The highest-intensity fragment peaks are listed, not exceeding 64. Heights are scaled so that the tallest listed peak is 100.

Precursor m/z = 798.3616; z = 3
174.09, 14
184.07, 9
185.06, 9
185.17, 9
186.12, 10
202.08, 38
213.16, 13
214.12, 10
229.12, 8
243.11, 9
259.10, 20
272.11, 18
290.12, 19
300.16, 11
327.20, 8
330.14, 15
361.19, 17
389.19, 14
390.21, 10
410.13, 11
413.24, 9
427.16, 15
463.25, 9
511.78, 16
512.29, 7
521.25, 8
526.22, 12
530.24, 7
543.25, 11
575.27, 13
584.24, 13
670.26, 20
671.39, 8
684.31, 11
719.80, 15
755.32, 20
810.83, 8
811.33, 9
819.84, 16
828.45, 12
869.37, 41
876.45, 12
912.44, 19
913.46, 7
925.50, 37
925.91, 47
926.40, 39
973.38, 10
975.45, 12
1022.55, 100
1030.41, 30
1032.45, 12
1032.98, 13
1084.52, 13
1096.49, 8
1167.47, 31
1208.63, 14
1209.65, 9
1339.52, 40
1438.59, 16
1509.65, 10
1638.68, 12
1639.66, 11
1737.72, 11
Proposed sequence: NSGANVIVEAVGDHGC[+57.0215]EYMTGGR
P(correct): 0.99
Mods: carbamidomethylation on C16; Formula: C97H153N31O36S2; Precursor error: +3.9 ppm; Explained intensity: 61%; Cleavages seen: 16 of 22; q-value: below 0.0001; Residues whose order the peaks leave open: N1-S2, G12-D13, C16-E17, T20-R23
Peak annotations: 174.09 is a2, 184.07 is b2-H2O, 185.06 is b2-NH3, 185.17 is int VI-CO, 186.12 is int NV-CO, 202.08 is b2, 213.16 is int VI, 214.12 is int NV, 229.12 is int VE, 243.11 is int GAN, 259.10 is b3, 272.11 is int MTG-H2O, 290.12 is int MTG, 300.16 is int VEA, 327.20 is int NVI, 330.14 is b4, 390.21 is y4, 413.24 is int IVEA, 427.16 is b5-NH3, 521.25 is y5, 526.22 is b6-NH3, 543.25 is b6, 584.24 is y10^2+, 670.26 is y12^2+, 684.31 is y6, 719.80 is y13^2+, 755.32 is y14^2+, 810.83 is y15-H2O^2+, 811.33 is y15-NH3^2+, 819.84 is y15^2+, 869.37 is y16^2+, 925.91 is y17^2+, 973.38 is y8, 975.45 is y18^2+, 1030.41 is y9, 1096.49 is y21^2+, 1167.47 is y10, 1339.52 is y12, 1438.59 is y13, 1638.68 is y15, 1737.72 is y16

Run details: Protein cleavage by trypsin. Dissociation method: HCD.